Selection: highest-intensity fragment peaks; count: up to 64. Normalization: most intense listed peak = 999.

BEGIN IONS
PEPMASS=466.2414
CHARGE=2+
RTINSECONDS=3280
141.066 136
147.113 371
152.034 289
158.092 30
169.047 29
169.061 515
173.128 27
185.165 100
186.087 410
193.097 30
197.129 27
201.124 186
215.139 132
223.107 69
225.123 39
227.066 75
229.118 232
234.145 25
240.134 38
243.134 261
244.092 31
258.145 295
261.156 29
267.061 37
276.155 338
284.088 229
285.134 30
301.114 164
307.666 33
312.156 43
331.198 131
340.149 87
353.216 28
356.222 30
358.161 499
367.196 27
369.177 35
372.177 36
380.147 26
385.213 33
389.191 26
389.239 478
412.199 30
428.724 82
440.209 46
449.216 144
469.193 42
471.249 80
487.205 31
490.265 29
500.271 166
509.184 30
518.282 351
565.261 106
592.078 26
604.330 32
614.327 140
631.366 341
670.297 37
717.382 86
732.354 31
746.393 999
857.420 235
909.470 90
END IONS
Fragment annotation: 147.113 (y1 +K), 276.155 (y2 +E), 389.239 (y3 +L), 518.282 (y4 +E), 631.366 (y5 +L), 746.393 (y6 +D), 186.087 (b2 +GQ), 301.114 (b3 +D), 258.145 (y2-H2O), 500.271 (y4-H2O), 857.420 (y7-NH3), 428.724 (y7-H2O++), 169.061 (b2-NH3), 284.088 (b3-NH3), 158.092 (a2), 201.124 (int. DL-CO), 215.139 (int. LE-CO), 225.123 (int. LE-H2O), 229.118 (int. DL), 243.134 (int. LE), 244.092 (int. QD), 340.149 (int. DLE-H2O), 358.161 (int. DLE), 372.177 (int. ELE)
Match: GQDLELEK (very high, 99%)
Modified residues: none; Elemental formula: C39H66N10O16; Calculated mass: 930.4658 Da; Precursor mass error: +2.6 ppm; Explained intensity: 74%; Bonds covered: 6 of 7; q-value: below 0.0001; Measured neutral mass: 930.468 Da

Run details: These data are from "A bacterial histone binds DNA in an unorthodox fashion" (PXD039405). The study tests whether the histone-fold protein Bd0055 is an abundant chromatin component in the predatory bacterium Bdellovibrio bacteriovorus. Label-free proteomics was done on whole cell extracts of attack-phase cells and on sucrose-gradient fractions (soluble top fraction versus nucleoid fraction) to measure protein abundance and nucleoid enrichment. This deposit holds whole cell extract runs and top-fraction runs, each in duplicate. Sample conditions: organism: Bdellovibrio bacteriovorus; material: cells; extract: whole cell extract; method: Q Exactive, HCD, 120 min gradient. The digesting enzyme was trypsin. Fragmentation | HCD.